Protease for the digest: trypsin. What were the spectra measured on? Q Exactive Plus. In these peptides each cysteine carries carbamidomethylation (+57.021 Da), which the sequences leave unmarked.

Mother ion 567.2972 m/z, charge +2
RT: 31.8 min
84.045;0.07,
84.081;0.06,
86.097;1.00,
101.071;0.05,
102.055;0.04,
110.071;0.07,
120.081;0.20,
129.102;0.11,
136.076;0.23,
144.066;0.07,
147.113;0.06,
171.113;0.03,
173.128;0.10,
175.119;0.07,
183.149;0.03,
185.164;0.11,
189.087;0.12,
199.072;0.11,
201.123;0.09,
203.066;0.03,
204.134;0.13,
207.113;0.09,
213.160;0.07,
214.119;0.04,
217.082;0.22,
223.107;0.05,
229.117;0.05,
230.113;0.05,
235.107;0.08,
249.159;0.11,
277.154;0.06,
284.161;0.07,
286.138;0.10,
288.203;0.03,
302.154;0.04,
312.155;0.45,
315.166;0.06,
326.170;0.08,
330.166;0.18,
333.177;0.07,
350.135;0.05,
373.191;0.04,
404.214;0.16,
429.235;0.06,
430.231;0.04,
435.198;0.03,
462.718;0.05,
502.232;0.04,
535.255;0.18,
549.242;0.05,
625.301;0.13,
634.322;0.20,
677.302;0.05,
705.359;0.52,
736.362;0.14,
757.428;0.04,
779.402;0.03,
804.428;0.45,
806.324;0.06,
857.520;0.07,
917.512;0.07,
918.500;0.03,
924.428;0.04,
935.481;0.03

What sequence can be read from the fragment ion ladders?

The precursor appears at m/z 567.2972 with charge 2+; its neutral mass is 1132.580 Da.

y series, read from the C-terminus, beginning at water plus a proton (19.018):
y1 147.113: +128.095 = K
y2 204.134: +57.021 = G
y3 333.177: +129.043 = E
y4 404.214: +71.037 = A
y5 535.255: +131.041 = M
y6 634.322: +99.067 = V
y7 705.359: +71.037 = A
y8 804.428: +99.069 = V
y9 917.512: +113.084 = L/I
Final y -> MH+: 216.08 = perhaps D + T, or E + S (order unknown)

b ladder, read from the N-terminal end, beginning with a proton (1.007):
b2 217.082: +216.075 = perhaps D + T, or E + S (order unknown)
b3 330.166: +113.084 = L/I
b4 429.235: +99.069 = V

Sequence with mass gaps: (216.075 Da)LVAVMAEGK. Mass does not tell L from I, so L stands for either.

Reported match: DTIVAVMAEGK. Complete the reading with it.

216.075: DT, 216.075 by calculation
The whole peptide comes to 1132.580 Da, against 1132.580 measured.

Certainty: 99%
Peaks accounted for: 84.045 = immonium E-H2O, 84.081 = immonium K-NH3, 86.097 = immonium L/I, 102.055 = immonium E, 129.102 = y1-H2O, 147.113 = y1, 171.113 = int. VA, 185.164 = int. IV-CO, 189.087 = a2, 199.072 = b2-H2O, 204.134 = y2, 213.160 = int. IV, 217.082 = b2, 302.154 = int. AVM, 312.155 = b3-H2O, 315.166 = y3-H2O, 330.166 = b3, 333.177 = y3, 373.191 = int. AVMA, 404.214 = y4, 429.235 = b4, 535.255 = y5, 634.322 = y6, 705.359 = y7, 804.428 = y8, 917.512 = y9